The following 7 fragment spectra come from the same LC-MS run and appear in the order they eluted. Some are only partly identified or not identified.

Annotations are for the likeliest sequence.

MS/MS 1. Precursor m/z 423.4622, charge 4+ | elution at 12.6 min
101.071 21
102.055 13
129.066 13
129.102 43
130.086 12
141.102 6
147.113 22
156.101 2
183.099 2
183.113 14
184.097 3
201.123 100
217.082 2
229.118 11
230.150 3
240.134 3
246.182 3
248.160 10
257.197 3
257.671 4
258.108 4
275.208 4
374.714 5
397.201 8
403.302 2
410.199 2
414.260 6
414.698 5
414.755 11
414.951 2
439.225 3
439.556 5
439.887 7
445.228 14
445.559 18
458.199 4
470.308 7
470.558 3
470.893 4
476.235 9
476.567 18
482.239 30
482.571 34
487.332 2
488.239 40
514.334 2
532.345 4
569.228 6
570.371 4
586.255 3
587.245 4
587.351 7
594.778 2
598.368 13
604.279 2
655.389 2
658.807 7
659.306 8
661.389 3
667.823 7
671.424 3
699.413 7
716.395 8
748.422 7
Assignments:
147.11  y1
275.21  y2
403.30  y3
532.35  y4
661.39  y5
748.42  y6
374.71  y6^2+
667.82  y11^2+
445.56  y11^3+
488.24  y12^3+
229.12  b2
129.10  y1-18
130.09  y1-17
257.20  y2-18
514.33  y4-18
257.67  y4-18^2+
201.12  a2
458.20  GRDE internal
101.07  immonium Q
102.06  immonium E
Candidate peptides: {"DLQGRDEQ(deam)SEEKKK": 0.80, "DLQ(deam)GRDEQSEEKKK": 0.15}
Taxon: Homo sapiens

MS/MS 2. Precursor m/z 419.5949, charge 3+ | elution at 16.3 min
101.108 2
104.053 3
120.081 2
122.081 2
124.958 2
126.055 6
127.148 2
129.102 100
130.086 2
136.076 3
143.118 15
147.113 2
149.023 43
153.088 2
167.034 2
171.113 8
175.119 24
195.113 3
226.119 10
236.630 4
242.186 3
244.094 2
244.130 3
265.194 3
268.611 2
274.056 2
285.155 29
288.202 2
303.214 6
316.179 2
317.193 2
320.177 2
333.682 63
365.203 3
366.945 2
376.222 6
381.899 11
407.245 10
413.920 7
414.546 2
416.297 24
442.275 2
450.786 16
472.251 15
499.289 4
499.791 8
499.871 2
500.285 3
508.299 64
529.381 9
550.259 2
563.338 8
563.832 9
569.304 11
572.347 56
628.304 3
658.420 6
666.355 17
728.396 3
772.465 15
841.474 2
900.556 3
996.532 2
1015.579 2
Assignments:
175.12  y1
303.21  y2
416.30  y3
529.38  y4
265.19  y4^2+
658.42  y5
772.47  y6
900.56  y7
450.79  y7^2+
1015.58  y8
508.30  y8^2+
572.35  y9^2+
381.90  y9^3+
242.19  b2
728.40  b6
841.47  b7
442.28  y7-17^2+
499.29  y8-18^2+
499.79  y8-17^2+
563.34  y9-18^2+
563.83  y9-17^2+
413.92  parent-17^3+
244.09  NE internal
244.13  KD internal
101.11  immonium K
Candidate peptides: {"IKDKNEILKR": 0.99}
Share of listed intensity explained: 43%
Taxon: Homo sapiens

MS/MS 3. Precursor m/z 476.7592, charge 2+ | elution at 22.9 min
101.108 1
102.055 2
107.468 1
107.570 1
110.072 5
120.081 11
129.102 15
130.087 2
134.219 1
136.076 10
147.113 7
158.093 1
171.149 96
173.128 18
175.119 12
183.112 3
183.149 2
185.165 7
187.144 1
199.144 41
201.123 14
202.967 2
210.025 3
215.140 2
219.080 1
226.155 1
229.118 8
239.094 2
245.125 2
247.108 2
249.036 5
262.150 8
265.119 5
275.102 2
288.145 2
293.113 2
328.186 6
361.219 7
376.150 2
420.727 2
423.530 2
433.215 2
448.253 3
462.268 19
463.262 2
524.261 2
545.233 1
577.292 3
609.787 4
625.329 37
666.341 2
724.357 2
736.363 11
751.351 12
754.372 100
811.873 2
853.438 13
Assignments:
175.12  y1
262.15  y2
361.22  y3
462.27  y4
625.33  y5
754.37  y6
853.44  y7
199.14  b2
328.19  b3
158.09  y1-17
245.13  y2-17
736.36  y6-18
171.15  a2
173.13  TV-28 internal
183.11  TV-18 internal
201.12  TV internal
229.12  VE internal
247.11  YT-18 internal
265.12  YT internal
275.10  EY-18 internal
293.11  EY internal
102.06  immonium E
136.08  immonium Y
Candidate peptides: {"VVEYTVSR": 0.99}
Share of listed intensity explained: 79%
Taxon: Homo sapiens

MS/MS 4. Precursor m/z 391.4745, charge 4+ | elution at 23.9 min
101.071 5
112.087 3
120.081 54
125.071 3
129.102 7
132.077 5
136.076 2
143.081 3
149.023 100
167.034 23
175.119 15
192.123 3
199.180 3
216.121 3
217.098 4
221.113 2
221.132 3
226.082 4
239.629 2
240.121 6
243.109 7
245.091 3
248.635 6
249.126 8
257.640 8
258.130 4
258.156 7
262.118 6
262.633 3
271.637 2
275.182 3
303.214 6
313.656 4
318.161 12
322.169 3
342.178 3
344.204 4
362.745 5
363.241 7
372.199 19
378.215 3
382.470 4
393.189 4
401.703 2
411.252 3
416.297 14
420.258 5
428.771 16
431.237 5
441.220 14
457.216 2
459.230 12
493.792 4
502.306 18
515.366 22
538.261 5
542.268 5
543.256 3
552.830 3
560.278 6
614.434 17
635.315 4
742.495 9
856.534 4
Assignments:
175.12  y1
303.21  y2
416.30  y3
515.37  y4
614.43  y5
742.50  y6
856.53  y7
428.77  y7^2+
502.31  y8^2+
552.83  y9^2+
258.16  b2
372.20  b3
459.23  b4
560.28  b5
363.24  y6-17^2+
420.26  y7-17^2+
493.79  y8-17^2+
441.22  b4-18
221.11  b4-18^2+
542.27  b5-18
543.26  b5-17
271.64  b5-18^2+
344.20  a3
431.24  a4
243.11  NQ internal
249.13  TF internal
262.12  FN internal
342.18  NQV internal
101.07  immonium Q
112.09  immonium R-17
120.08  immonium F
Candidate peptides: {"RTNSTFNQVVLKR": 0.99}
Share of listed intensity explained: 55%
Taxon: Homo sapiens

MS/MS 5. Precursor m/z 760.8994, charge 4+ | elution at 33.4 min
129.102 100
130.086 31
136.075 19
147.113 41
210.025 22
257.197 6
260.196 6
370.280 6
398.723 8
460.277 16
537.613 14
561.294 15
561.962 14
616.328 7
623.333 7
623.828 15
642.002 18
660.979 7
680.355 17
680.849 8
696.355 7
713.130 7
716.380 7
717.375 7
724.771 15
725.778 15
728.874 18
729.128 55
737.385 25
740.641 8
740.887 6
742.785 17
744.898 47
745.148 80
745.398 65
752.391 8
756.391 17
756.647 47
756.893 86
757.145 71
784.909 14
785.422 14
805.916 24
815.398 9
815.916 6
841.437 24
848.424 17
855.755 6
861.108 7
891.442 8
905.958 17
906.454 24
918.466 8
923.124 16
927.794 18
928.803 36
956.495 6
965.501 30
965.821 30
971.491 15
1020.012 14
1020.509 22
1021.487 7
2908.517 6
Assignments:
147.11  y1
260.20  y2
460.28  y4
623.33  y11^2+
680.85  y12^2+
737.39  y13^2+
805.92  y14^2+
537.61  y14^3+
841.44  y15^2+
561.29  y15^3+
905.96  y16^2+
642.00  y17^3+
1020.01  y18^2+
928.80  y24^3+
971.49  y25^3+
257.20  b2
129.10  b2^2+
370.28  b3
680.36  b11^2+
861.11  b22^3+
927.79  b24^3+
965.50  b25^3+
130.09  y1-17
728.87  y13-17^2+
744.90  parent-64^4+
756.39  parent-18^4+
756.65  parent-17^4+
745.15  parent-64^4+ isotope
745.40  parent-64^4+ 2nd isotope
756.89  parent-17^4+ isotope
757.15  parent-17^4+ 2nd isotope
906.45  y16^2+ isotope
1020.51  y18^2+ isotope
Candidate peptides: {"KKLEM(ox)DLKDLEAHIDSANKNRDEAIK": 0.99}
Share of listed intensity explained: 71%
Taxon: Homo sapiens

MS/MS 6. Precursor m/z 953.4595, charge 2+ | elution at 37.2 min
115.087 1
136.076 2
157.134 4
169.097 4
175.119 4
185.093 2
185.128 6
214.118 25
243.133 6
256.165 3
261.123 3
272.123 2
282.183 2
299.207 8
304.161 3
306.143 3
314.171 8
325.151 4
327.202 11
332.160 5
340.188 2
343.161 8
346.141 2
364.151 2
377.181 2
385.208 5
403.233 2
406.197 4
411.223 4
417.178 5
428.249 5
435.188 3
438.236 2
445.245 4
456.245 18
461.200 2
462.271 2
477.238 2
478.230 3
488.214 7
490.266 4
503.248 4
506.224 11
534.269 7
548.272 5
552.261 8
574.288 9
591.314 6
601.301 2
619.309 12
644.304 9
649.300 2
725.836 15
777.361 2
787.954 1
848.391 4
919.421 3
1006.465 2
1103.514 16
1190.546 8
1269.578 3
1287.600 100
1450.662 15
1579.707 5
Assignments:
175.12  y1
304.16  y2
403.23  y3
534.27  y4
649.30  y5
777.36  y6
848.39  y7
1006.47  y9
1103.51  y10
552.26  y10^2+
1190.55  y11
1287.60  y12
644.30  y12^2+
1450.66  y13
725.84  y13^2+
1579.71  y14
214.12  b3
327.20  b4
456.25  b5
619.31  b6
1269.58  y12-18
438.24  b5-18
601.30  b6-18
115.09  a2
299.21  a4
428.25  a5
591.31  a6
157.13  AL-28 internal
185.09  PS internal
185.13  AL internal
243.13  LQ(deam) internal
256.17  AAL internal
261.12  YP internal
272.12  SPS internal
314.17  ALQ(deam) internal
343.16  SPSA internal
346.14  DMV internal
385.21  AALQ(deam) internal
406.20  LQ(deam)Y internal
503.25  LQ(deam)YP internal
136.08  immonium Y
Candidate peptides: {"AAALQ(deam)YPSPSAAQDMVER": 0.99}
Share of listed intensity explained: 80%
Taxon: Homo sapiens

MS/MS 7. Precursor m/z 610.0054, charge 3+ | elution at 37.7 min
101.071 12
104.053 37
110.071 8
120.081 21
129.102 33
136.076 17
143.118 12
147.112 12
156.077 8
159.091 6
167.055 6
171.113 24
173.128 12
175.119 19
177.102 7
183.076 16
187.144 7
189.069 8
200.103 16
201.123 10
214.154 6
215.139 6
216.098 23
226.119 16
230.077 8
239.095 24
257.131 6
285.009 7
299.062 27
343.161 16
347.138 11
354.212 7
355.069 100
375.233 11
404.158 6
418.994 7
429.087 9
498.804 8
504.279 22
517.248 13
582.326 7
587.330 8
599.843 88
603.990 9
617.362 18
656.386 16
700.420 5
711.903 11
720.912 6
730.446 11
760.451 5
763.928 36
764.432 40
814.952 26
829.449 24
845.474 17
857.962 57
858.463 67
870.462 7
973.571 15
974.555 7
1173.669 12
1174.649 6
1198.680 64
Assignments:
175.12  y1
375.23  y3
504.28  y4
617.36  y5
730.45  y6
845.47  y7
973.57  y8
1198.68  y10
599.84  y10^2+
656.39  y11^2+
763.93  y13^2+
829.45  y14^2+
857.96  y15^2+
171.11  b2
517.25  b5
711.90  y12-17^2+
143.12  a2
173.13  TV-28 internal
189.07  GM internal
201.12  TV internal
216.10  SQ internal
226.12  PQ internal
347.14  MSQ internal
354.21  PQK internal
404.16  GMSQ internal
582.33  PQKDL internal
101.07  immonium Q
104.05  immonium M
764.43  y13^2+ isotope
858.46  y15^2+ isotope
Candidate peptides: {"LGMSQIPQKDLLETVR": 0.99}
Share of listed intensity explained: 60%
Taxon: Homo sapiens

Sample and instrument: Source organism: Homo sapiens. The study maps the p130Cas interactome in human umbilical vein endothelial cells and how it changes over time after VEGF stimulation. Cells overexpressing wild-type p130Cas or a non-phosphorylatable 15F mutant were stimulated with VEGF for 0, 10, 30 or 60 min, and p130Cas immunoprecipitates were analysed by label-free LC-MS/MS. Isotype-matched IgG control immunoprecipitates served as background controls, with three biological replicates each in technical duplicate. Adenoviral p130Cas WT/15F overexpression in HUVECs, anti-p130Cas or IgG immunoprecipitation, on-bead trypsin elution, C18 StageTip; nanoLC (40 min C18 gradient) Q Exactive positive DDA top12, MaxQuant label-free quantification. For digestion, trypsin was used. Fragmentation: HCD.